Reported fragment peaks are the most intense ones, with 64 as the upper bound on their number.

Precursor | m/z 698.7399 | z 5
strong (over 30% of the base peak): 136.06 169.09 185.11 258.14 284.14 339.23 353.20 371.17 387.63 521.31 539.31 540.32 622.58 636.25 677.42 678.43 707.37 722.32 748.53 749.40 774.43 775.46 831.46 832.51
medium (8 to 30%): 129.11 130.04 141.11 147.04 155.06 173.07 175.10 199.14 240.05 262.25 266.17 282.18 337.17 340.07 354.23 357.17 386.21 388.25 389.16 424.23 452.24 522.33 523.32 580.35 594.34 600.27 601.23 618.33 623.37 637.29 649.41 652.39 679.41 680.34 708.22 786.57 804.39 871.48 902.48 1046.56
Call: unassigned

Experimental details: In terms of species, the sample is from Mus musculus. Which instrument? Orbitrap Fusion Lumos. MS2 resolution: low (0.5 m/z tolerance).